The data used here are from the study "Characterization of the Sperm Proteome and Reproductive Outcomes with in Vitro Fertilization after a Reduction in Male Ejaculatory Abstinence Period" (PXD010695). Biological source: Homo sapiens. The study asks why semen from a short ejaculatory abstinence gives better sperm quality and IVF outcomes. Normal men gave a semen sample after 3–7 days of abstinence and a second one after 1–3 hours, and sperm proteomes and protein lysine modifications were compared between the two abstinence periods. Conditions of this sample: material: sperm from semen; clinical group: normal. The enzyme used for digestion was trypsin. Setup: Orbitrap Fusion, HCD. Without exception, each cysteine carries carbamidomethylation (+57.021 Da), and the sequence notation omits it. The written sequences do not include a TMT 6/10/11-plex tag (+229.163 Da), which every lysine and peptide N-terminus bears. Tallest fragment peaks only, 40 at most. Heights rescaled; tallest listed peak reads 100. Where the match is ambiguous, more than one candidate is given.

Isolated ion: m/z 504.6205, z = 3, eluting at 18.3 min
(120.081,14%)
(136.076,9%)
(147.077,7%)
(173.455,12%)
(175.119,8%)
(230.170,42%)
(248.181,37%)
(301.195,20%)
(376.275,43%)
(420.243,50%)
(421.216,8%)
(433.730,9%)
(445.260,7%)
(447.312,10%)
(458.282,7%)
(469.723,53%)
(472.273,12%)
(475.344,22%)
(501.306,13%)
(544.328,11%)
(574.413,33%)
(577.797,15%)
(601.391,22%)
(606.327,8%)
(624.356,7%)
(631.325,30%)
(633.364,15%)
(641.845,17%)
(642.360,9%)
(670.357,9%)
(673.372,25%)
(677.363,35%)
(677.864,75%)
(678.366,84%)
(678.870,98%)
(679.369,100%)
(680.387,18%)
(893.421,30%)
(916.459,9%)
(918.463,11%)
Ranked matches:
1) ASGVEGADVVK + a sodium ion in place of a proton (+21.982 Da) (site open) (probable, 90%)
Protein: Hexokinase-1 (HK1, P19367)
Organism: Homo sapiens
Measured neutral mass: 1510.840 Da
Fragment matches:
376.28  y1
475.34  y2
574.41  y3
420.24  y6²⁺
606.33  y10²⁺
445.26  b3
544.33  b4
673.37  b5
230.17  tag ion